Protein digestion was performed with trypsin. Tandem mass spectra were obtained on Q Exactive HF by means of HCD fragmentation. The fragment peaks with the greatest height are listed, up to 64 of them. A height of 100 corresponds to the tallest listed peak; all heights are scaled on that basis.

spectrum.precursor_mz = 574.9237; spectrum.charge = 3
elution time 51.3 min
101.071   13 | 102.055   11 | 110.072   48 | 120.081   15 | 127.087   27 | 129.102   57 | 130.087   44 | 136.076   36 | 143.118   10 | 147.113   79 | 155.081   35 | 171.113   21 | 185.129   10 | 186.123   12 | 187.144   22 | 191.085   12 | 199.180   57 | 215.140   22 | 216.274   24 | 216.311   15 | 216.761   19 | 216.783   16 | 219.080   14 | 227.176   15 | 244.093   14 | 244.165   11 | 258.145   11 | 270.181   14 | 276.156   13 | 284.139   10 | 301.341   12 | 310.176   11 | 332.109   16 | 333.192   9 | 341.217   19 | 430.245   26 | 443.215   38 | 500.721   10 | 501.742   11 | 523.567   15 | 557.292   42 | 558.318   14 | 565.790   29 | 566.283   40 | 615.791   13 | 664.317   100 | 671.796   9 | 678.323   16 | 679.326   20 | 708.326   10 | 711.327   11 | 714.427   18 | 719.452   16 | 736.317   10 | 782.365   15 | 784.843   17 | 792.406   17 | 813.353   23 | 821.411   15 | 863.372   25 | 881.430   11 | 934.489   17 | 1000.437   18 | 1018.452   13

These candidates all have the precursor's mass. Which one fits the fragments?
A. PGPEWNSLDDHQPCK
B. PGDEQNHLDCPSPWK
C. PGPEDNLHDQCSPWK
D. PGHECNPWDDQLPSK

PGPEDNLHDQCSPWK, candidate C.

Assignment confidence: 99%
Peak assignments:
- 101.07: Imm-Q
- 102.06: Imm-E
- 110.07: Imm-H
- 127.09: a2
- 129.10: y1-H2O
- 130.09: y1-NH3
- 147.11: y1
- 155.08: b2
- 333.19: y2
- 430.25: y3
- 500.72: y8++
- 523.57: y13+++
- 671.80: y11++
- 736.32: y12++
- 784.84: y13++
- 813.35: y14++
- 863.37: y7
- 1000.44: y8